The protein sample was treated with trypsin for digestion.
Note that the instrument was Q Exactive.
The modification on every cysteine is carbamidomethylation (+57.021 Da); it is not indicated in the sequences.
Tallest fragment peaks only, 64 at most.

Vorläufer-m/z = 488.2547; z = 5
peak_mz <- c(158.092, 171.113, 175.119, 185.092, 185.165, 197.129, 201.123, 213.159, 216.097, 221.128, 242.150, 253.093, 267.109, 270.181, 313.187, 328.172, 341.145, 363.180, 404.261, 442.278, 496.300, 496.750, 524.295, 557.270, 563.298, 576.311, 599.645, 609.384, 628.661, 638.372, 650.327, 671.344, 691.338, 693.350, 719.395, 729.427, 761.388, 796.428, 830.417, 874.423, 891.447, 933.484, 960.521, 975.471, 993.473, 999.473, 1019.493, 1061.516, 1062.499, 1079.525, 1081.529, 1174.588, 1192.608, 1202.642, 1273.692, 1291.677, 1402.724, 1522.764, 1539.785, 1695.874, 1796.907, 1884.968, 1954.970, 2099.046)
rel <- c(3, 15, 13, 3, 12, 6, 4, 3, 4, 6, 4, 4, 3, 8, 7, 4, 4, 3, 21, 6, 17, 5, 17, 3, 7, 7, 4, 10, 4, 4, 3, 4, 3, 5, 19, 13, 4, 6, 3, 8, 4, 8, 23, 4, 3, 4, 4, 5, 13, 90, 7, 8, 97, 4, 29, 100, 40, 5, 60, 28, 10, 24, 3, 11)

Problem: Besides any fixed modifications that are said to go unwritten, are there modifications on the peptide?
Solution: Modifications to report: none.

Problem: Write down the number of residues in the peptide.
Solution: The peptide is 24 residues long.

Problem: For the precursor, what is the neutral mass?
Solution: The calculation (m/z − 1.00728) × 5 returns 2436.237 Da.

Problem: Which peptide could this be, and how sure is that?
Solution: AAVPSGASTGVHEALELRDGDKTR
Match confidence: secure, 98%

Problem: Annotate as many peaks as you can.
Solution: 1539.785 [y13], 1402.724 [y12], 1273.692 [y11], 1695.874 [y15], 960.521 [y8], 404.261 [y3], 175.119 [y1], 2099.046 [y20], 1796.907 [y16], 1174.588 [y23-H2O^2], 933.484 [y17-H2O^2], 576.311 [y5], 1522.764 [y13-NH3], 693.350 [y12-NH3^2], 599.645 [y16^3], 216.097 [internal SGA], 761.388 [y13-H2O^2], 1202.642 [y10], 628.661 [y17^3], 671.344 [y19^3], 242.150 [b3], 830.417 [y7-NH3], 158.092 [y1-NH3], 691.338 [y6], 1954.970 [y18]

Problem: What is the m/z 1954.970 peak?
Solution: Ion y18 is the peak at m/z 1954.970: the last 18 residues (ASTGVHEALELRDGDKTR), charge 1+.

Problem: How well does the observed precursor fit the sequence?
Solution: Theoretical m/z = 488.2544, thus error = +0.6 ppm.

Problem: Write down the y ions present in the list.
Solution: y1, y3, y5, y6, y8, y10, y11, y12, y13, y15, y16, y17, y18, y19 and y20.

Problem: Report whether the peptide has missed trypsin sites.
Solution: 2 in total, after R18 and K22.